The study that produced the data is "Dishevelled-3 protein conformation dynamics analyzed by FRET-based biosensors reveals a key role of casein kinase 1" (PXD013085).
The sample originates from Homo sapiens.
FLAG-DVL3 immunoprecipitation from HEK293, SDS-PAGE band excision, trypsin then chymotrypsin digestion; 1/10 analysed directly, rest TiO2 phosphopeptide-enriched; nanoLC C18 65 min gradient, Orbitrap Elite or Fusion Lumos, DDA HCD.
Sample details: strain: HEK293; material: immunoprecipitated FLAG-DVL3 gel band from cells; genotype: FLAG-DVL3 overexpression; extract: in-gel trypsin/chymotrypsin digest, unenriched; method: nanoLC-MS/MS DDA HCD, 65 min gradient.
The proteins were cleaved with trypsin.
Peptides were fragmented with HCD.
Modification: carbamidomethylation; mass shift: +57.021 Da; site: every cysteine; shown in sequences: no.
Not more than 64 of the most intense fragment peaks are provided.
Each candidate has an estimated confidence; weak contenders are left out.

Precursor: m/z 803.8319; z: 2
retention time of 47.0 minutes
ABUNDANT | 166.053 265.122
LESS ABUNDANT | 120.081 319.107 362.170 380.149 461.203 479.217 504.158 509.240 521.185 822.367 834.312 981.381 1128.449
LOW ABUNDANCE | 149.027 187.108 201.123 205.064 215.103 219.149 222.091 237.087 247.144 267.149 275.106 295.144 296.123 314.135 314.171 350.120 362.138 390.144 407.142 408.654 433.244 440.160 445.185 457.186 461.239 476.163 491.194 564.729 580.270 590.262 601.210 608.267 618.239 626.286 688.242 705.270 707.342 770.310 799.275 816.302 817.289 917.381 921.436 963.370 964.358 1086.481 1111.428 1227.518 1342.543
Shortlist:
- M[+15.9949]AMGNPSEFFVDVM[+15.9949] (likely)
- MAM[+15.9949]GNPSEFFVDVM[+15.9949] (unlikely)
Interpreted peaks for the first candidate: imm F = 120.08 | y1 = 166.05 | internal VD-CO = 187.11 | y2-CH4SO = 201.12 | internal VD = 215.10 | internal FV-CO = 219.15 | internal FV = 247.14 | y2 = 265.12 | internal FF-CO = 267.15 | internal FF = 295.14 | internal PSE-H2O = 296.12 | internal PSE = 314.14 | internal VDV = 314.17 | b3 = 350.12 | y3-H2O = 362.14 | internal FVD = 362.17 | y3 = 380.15 | b4 = 407.14 | b5-CH4SO = 457.19 | y4-H2O = 461.20 | internal FVDV = 461.24 | y4 = 479.22 | b5-NH3 = 504.16 | internal FFVD = 509.24 | b5 = 521.19 | b6-NH3 = 601.21 | internal PSEFF = 608.27 | b6 = 618.24 | y5 = 626.29 | b7-NH3 = 688.24 | b7 = 705.27 | internal PSEFFV = 707.34 | b8-CH4SO = 770.31 | b8-H2O = 816.30 | b8-NH3 = 817.29 | b8 = 834.31 | b9-CH4SO = 917.38 | b9-H2O = 963.37 | b9-NH3 = 964.36 | b9 = 981.38 | y9 = 1086.48 | b10-NH3 = 1111.43 | b10 = 1128.45 | b11 = 1227.52 | b12 = 1342.54